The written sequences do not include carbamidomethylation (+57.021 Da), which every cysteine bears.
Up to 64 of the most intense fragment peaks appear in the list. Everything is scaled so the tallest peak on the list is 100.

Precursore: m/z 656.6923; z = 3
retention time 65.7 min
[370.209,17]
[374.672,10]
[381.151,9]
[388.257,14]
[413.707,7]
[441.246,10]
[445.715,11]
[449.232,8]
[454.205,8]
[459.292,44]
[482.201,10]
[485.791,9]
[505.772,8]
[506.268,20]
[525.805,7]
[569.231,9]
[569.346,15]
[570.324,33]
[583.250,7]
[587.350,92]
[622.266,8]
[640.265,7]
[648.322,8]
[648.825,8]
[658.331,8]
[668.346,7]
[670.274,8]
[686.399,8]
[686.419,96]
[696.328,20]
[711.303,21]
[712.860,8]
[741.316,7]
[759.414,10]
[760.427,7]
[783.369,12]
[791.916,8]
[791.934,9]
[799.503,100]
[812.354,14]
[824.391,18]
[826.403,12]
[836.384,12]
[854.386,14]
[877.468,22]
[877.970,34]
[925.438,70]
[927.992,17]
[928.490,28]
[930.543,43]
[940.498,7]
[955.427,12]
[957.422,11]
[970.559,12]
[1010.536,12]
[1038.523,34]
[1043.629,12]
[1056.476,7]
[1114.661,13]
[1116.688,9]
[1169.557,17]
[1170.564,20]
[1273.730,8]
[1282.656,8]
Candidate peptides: unknown
Observed mass: 1967.055 Da

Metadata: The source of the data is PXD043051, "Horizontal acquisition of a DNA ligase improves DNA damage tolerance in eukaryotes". Sampled organism(s): Adineta vaga. The sample was digested using trypsin. Mass spectrometer: timsTOF Pro.